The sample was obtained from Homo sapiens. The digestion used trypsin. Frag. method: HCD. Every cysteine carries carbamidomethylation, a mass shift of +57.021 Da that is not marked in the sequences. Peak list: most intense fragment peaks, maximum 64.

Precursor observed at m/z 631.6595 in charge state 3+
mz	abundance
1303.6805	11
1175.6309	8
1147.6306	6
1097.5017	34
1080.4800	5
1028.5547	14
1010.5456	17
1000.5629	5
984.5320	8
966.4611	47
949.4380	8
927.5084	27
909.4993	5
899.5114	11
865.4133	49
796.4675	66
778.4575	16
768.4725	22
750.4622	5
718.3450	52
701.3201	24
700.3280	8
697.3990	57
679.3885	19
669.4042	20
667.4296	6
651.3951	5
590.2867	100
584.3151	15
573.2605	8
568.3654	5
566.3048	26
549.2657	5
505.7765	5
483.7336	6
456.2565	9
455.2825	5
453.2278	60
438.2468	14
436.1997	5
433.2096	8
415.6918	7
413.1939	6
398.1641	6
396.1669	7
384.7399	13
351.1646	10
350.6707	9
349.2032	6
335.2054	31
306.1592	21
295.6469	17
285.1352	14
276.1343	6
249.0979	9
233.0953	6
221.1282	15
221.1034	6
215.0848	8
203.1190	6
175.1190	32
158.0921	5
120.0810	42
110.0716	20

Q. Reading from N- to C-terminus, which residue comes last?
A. It is arginine (R).

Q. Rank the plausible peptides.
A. EGLRQLVMTFQHFMR
Estimated confidence: 99%

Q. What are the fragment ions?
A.
imm H 110.0716
imm F 120.0810
y1-NH3 158.0921
y1 175.1190
internal-MT-H2O 215.0848
internal-MT 233.0953
internal-FQ 276.1343
internal-HF 285.1352
y4²⁺ 295.6469
y2 306.1592
b6²⁺ 349.2032
y5-NH3²⁺ 351.1646
internal-FQH 413.1939
y6²⁺ 433.2096
y3-NH3 436.1997
b4-H2O 438.2468
y3 453.2278
b4 456.2565
y7²⁺ 483.7336
b9-H2O²⁺ 505.7765
b5-H2O 566.3048
y4-NH3 573.2605
b5 584.3151
y4 590.2867
a6 669.4042
b6-H2O 679.3885
b6 697.3990
y5-NH3 701.3201
y5 718.3450
a7 768.4725
b7-H2O 778.4575
b7 796.4675
y6 865.4133
a8 899.5114
b8-H2O 909.4993
b8 927.5084
y7-NH3 949.4380
y7 966.4611
a9 1000.5629
b9-H2O 1010.5456
b9 1028.5547
y8-NH3 1080.4800
y8 1097.5017
a10 1147.6306
b10 1175.6309
b11 1303.6805

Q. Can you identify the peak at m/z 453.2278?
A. Assignment for m/z 453.2278: y3, i.e. the last 3 residues (FMR), charge 1+.